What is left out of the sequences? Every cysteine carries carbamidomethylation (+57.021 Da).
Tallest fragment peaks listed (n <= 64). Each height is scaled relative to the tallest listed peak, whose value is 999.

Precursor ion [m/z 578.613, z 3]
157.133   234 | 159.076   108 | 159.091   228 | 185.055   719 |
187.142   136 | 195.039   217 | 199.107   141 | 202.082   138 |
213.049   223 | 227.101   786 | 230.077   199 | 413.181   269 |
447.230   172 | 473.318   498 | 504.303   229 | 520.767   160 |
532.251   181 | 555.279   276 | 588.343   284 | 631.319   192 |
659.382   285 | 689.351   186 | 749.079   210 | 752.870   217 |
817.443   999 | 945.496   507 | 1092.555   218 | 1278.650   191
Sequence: DNPEWFQGTADAVRK
Reliability: 99%
PTMs: none; Theoretical neutral mass: 1732.8169 Da; Share of listed intensity explained: 67%; Bond coverage: 8 of 14; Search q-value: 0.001; Measured neutral mass: 1732.817 Da
Assignments: 817.443: y8, 227.101: PE internal, 945.496: y9, 473.318: y4, 659.382: y6, 588.343: y5, 413.181: PEW internal, 159.091: Imm-W, 213.049: b2-NH3, 1092.555: y10, 752.870: y13(2+), 230.077: b2, 631.319: y11-NH3(2+), 1278.650: y11, 199.107: PE-CO internal, 202.082: a2, 159.076: GT internal

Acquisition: The proteins were cleaved with trypsin. Acquisition was done on Q Exactive HF.